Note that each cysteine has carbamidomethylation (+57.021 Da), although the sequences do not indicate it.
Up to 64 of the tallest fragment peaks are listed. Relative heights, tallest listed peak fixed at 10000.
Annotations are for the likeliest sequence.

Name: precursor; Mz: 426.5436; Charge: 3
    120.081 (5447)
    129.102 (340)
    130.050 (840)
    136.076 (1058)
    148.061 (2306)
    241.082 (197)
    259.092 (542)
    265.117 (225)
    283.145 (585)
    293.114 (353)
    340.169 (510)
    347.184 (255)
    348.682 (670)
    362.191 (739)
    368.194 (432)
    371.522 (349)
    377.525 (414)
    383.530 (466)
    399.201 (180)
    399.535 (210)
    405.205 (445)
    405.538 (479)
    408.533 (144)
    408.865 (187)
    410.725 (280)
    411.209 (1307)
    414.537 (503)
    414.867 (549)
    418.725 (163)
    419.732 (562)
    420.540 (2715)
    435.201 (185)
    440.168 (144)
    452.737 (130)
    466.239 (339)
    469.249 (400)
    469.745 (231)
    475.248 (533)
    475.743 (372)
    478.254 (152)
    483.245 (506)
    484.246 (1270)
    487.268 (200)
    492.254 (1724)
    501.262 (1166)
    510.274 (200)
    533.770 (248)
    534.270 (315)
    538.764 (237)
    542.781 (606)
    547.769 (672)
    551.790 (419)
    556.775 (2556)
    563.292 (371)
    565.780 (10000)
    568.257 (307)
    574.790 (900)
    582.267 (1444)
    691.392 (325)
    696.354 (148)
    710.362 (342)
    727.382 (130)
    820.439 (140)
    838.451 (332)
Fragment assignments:
- y(1)+ +E, 148.061
- y(3)+ +YE, 440.168
- y(4)+ +K, 568.257
- y(5)+ +K, 696.354
- y(5)++, 348.682
- y(7)++ +RD, 484.246
- b(4)+, 582.267
- b(5)+ +K, 710.362
- b(6)+ +K, 838.451
- b(6)++, 419.732
- b(7)++ +Y, 501.262
- b(8)++ +E, 565.780
- y(1)-H2O+, 130.050
- y(2)-H2O+, 259.092
- y(5)-NH3++, 340.169
- b(6)-H2O+, 820.439
- b(6)-H2O++, 410.725
- b(7)-H2O++, 492.254
- b(8)-H2O++, 556.775
- a(2)+, 283.145
- parent-H2O+++, 420.540
- int. YE-CO, 265.117
- int. YE, 293.114
- int. YRD, 435.201
- int. YRDK, 563.292
- imm F, 120.081
- imm Y, 136.076
What it could be:
- FYRDKKYEE, probability 99%
Chemical formula: C59H84N14O18 | Error: +0.1 ppm | Measured neutral mass: 1276.609 Da | Residues whose order the peaks leave open: F1-Y2, R3-D4

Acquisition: Sample details: run type: standard. Fragmentation | HCD. No biological sample was used; the peptides were synthesised.